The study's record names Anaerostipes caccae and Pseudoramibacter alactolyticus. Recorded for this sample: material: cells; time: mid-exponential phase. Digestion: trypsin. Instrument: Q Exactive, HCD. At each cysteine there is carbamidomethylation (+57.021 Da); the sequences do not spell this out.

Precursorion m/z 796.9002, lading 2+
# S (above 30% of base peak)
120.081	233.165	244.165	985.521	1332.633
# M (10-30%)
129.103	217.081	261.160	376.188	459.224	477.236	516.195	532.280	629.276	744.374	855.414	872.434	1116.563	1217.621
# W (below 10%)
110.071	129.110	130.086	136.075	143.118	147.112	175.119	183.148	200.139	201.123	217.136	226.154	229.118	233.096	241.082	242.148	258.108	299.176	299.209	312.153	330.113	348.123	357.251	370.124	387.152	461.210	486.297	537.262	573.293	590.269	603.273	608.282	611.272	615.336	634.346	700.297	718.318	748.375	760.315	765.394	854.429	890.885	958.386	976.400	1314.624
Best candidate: FIDTMIQEEELPK 99%
PTMs: none
Explained intensity: 80%
Cleavages seen: 11 of 12
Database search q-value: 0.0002
Protein match: Serine--tRNA ligase (serS, B0MH54)
Protein positions: 243-255
Protein's organism: Anaerostipes caccae
Neutral mass: 1591.786 Da
Residues the ladder does not order: F1-I2
Matched peaks:
147.112 y1 +K
244.165 y2 +P
357.251 y3 +L
486.297 y4 +E
615.336 y5 +E
744.374 y6 +E
872.434 y7 +Q
985.521 y8 +I
1116.563 y9 +M
1217.621 y10 +T
1332.633 y11 +D
261.160 b2 +FI
376.188 b3 +D
477.236 b4 +T
608.282 b5 +M
129.103 y1-H2O
130.086 y1-NH3
226.154 y2-H2O
854.429 y7-H2O
855.414 y7-NH3
1314.624 y11-H2O
459.224 b4-H2O
590.269 b5-H2O
233.165 a2
201.123 internal ID-CO
217.081 internal DT
229.118 internal ID
233.096 internal TM
242.148 internal IQ
258.108 internal QE
330.113 internal DTM-H2O
348.123 internal DTM
387.152 internal QEE
461.210 internal IDTM
516.195 internal QEEE
120.081 immonium F